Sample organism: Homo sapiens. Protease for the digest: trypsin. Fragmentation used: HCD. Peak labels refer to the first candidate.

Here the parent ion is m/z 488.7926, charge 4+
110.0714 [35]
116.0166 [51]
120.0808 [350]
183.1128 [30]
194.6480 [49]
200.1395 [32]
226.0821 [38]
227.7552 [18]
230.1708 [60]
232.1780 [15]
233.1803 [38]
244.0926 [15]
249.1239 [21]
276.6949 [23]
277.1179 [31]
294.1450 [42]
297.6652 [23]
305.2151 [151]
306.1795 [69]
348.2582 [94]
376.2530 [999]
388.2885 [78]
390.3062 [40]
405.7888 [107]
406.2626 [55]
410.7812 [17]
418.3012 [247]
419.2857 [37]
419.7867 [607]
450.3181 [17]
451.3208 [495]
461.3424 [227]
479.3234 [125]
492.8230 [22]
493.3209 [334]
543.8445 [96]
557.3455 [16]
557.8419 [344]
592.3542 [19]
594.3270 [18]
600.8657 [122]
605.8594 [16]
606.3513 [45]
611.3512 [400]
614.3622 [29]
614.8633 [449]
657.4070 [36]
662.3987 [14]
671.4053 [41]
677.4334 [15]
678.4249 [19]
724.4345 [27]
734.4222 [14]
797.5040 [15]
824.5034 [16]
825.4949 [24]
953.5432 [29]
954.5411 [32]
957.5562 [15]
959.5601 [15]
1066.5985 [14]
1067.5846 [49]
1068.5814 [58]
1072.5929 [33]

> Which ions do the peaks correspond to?
| m/z | ion |
|---|---|
| 451.3208 | y1 +K[+304.2071] |
| 611.3512 | y2 +C[+57.0215] |
| 306.1795 | y2++ |
| 724.4345 | y3 +L |
| 406.2626 | b1 +[+304.2071]-T |
| 419.7867 | b2++ +K[+304.2071] |
| 493.3209 | b3++ +F |
| 557.8419 | b4++ +E |
| 614.8633 | b5++ +N |
| 671.4053 | b6++ +L |
| 594.3270 | y2-NH3 |
| 297.6652 | y2-NH3++ |
| 410.7812 | b2-H2O++ |
| 605.8594 | b5-H2O++ |
| 606.3513 | b5-NH3++ |
| 662.3987 | b6-H2O++ |
| 226.0821 | internal EN-H2O |
| 244.0926 | internal EN |
| 249.1239 | internal FE-CO |
| 277.1179 | internal FE |
| 120.0808 | imm. F |
| 305.2151 | intact tag |

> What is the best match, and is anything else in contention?
[+304.2071]-TK[+304.2071]FENLC[+57.0215]K[+304.2071]
Conf.: very high, 99%

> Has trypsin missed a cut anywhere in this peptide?
Number missed: 1, directly after K2.

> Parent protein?
Putative heat shock protein HSP 90-alpha A5 (HSP90AA5P, Q58FG0), residues 251 to 258 (other genes whose proteins hold it: 1).

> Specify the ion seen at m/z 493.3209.
The signal at m/z 493.3209 corresponds to b3++, namely the first 3 residues (TKF), charge 2+.

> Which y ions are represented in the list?
y1, y2 and y3.